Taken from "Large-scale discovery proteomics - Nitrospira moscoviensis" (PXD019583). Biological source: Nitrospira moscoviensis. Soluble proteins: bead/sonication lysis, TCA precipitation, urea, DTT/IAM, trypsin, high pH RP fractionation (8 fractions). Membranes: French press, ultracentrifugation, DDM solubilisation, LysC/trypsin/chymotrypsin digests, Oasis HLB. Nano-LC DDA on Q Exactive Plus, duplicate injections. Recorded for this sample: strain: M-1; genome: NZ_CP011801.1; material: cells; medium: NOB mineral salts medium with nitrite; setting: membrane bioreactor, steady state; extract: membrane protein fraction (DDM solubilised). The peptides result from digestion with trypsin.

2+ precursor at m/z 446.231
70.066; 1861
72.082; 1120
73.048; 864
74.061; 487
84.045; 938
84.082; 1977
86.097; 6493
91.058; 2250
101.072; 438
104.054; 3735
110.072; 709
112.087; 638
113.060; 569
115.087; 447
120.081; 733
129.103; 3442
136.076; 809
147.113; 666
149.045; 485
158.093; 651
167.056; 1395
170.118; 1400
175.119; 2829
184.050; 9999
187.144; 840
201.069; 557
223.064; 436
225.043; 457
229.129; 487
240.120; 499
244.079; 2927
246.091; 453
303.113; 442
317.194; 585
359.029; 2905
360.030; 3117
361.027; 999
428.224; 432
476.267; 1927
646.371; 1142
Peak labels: 175.119 = y1+ +R, 476.267 = y4+ +GMI, 646.371 = y6+ +GL, 246.091 = b2+ +MN, 303.113 = b3+ +G, 158.093 = y1-NH3+, 86.097 = Imm-L/I, 104.054 = Imm-M, 112.087 = Imm-R-NH3
Best candidate: MNGLGMIR (0.98)
Molecular formula: C36H66N12O10S2
Theoretical neutral mass: 890.4466 Da
Explained intensity: 29%
Bonds covered: 4 of 7
Stretches of unproven order: M1-N2, G5-I7